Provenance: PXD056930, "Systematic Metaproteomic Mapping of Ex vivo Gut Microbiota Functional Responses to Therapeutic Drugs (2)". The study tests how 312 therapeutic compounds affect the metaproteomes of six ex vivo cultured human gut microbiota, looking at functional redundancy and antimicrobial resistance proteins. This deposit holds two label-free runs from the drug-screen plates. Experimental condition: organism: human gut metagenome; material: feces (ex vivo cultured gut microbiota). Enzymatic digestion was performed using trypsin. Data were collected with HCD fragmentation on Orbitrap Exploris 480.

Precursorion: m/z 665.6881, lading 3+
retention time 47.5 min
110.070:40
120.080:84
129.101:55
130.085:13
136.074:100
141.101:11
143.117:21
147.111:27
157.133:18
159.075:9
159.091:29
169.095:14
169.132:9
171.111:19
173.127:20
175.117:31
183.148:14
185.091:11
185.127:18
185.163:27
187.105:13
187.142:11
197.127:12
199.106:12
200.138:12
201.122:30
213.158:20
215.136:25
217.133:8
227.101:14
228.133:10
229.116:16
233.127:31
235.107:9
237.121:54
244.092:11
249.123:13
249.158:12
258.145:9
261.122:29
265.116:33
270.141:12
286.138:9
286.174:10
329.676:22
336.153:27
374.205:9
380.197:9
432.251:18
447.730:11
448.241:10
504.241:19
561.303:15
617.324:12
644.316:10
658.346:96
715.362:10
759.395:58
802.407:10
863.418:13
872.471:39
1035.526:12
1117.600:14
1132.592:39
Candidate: TYALSVVEPYITPEGISR
Confidence: 99%
Competing matches: none close
Mods: none
Formula: C91H143N21O29
Calculated mass: 1994.0361 Da
Mass error: +3.2 ppm
Matched intensity: 41%
Cleavages seen: 10 of 17
Annotated peaks:
| m/z | ion |
|---|---|
| 136.074 | immonium Y |
| 658.346 | y6+ |
| 759.395 | y7+ |
| 237.121 | a2+ |
| 872.471 | y8+ |
| 1132.592 | y10+ |
| 265.116 | b2+ |
| 175.117 | y1+ |
| 336.153 | b3+ |
| 329.676 | y6++ |
| 432.251 | y4+ |
| 561.303 | y5+ |
| 1035.526 | y9+ |
| 617.324 | b6-H2O+ |
| 286.174 | int SVV |
| 380.197 | y7++ |
| 374.205 | int PYI |